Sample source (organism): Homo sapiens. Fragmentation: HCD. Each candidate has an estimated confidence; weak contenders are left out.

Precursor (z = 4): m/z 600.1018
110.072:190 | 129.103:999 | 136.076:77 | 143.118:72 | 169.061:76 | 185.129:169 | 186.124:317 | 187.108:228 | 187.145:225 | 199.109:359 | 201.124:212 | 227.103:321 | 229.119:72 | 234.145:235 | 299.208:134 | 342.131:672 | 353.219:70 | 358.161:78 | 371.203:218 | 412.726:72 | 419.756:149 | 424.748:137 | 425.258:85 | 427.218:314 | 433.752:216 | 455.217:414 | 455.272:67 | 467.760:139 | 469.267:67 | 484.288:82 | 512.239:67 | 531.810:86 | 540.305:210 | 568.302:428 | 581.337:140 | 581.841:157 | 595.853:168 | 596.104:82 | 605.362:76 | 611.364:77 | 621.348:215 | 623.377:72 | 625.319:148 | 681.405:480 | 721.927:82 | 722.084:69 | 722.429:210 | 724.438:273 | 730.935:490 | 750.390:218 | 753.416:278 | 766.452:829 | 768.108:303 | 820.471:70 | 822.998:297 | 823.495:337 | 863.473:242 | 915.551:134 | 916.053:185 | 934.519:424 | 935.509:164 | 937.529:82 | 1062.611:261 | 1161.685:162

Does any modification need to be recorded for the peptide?
No reportable modification.

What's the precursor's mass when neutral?
That works out to 2396.378 Da: (m/z − 1.00728) × 4.

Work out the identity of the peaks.
* 129.103 = y1-H2O+
* 766.452 = y14++
* 342.131 = b3+
* 730.935 = y13++
* 681.405 = y12++
* 568.302 = b5+
* 934.519 = y8+
* 455.217 = b4+
* 199.109 = a2+
* 823.495 = y15++ iso1
* 227.103 = b2+
* 186.124 = internal GK
* 427.218 = a4+
* 822.998 = y15++
* 753.416 = b7+
* 724.438 = y20+++
* 1062.611 = y9+
* 863.473 = y7+
* 234.145 = y2+
* 187.108 = internal VS
* 750.390 = y6+
* 371.203 = y3+
* 433.752 = b8++
* 621.348 = y5+
* 201.124 = internal SI
* 722.429 = y13-NH3++
* 540.305 = a5+
* 110.072 = immonium H
* 916.053 = y17++ iso1
* 185.129 = internal IA
* 595.853 = prec-NH3++++
* 1161.685 = y10+
* 581.841 = y10++ iso1
* 625.319 = b6+
* 581.337 = y10++
* 467.760 = y8++
* 424.748 = b8-H2O++
* 915.551 = y17++
* 299.208 = internal LGK
* 531.810 = y9++
* 484.288 = y4+
* 937.529 = b9+
* 596.104 = prec-NH3++++ iso1
* 721.927 = y13-H2O++
* 358.161 = internal EDI
* 229.119 = internal DI
* 722.084 = b20+++
* 469.267 = b9++

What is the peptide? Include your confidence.
PEDILGKIAVSIVKALEHLHSK - 0.99

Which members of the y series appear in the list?
y2, y3, y4, y5, y6, y7, y8, y9, y10, y12, y13, y14, y15, y17 and y20.

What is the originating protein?
Dual specificity mitogen-activated protein kinase kinase 6 (MAP2K6, P52564), residues 151 to 172.

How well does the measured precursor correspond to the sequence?
The deviation from the calculated m/z of 600.1021 is -0.4 ppm.